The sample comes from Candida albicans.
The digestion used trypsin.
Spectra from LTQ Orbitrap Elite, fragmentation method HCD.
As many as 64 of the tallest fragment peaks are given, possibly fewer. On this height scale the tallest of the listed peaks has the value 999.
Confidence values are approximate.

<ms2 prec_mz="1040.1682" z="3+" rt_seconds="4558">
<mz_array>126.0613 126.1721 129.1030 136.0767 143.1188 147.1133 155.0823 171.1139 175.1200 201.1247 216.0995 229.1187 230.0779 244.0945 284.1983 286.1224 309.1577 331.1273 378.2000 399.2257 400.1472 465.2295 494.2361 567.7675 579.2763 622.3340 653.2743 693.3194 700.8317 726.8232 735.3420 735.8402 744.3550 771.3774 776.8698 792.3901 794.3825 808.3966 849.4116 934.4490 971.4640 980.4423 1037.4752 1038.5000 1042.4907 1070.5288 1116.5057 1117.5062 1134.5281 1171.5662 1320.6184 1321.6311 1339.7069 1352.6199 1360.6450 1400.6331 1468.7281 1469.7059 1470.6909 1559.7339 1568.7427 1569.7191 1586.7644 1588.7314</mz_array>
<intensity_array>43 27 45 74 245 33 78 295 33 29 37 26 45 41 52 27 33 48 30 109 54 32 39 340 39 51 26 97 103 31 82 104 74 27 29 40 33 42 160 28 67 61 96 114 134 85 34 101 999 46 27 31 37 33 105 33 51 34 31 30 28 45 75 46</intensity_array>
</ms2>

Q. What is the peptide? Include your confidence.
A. AVLDPPNANKGEYVTNDSVPGMGVNNSSGSK (almost certain)

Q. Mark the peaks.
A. 147.1133 y1; 378.2000 y4; 465.2295 y5; 579.2763 y6; 693.3194 y7; 792.3901 y8; 849.4116 y9; 980.4423 y10; 1037.4752 y11; 1134.5281 y12; 567.7675 y12++; 1320.6184 y14; 1360.6450 y27++; 171.1139 b2; 284.1983 b3; 399.2257 b4; 129.1030 y1-H2O; 1116.5057 y12-H2O; 1117.5062 y12-NH3; 934.4490 b18-H2O++; 143.1188 a2; 155.0823 internal-PG; 201.1247 internal-VT; 216.0995 internal-TN; 229.1187 internal-LD; 230.0779 internal-ND; 286.1224 internal-PGM; 309.1577 internal-PPN; 331.1273 internal-TND; 494.2361 internal-PPNAN; 622.3340 internal-PPNANK; 136.0767 imm(Y); 1321.6311 y14 M+1

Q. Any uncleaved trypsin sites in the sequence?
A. Missed after K10; count 1.

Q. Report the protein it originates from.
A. Rho family GTPase (RAC1, A0A1D8PDV5), residues 176 to 206.

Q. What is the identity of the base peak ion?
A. m/z 1134.5281 is assigned as y12, that is, the last 12 residues (PGMGVNNSSGSK), charge 1+.

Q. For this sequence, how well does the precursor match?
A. Error +5.0 ppm vs. calculated m/z 1040.1630.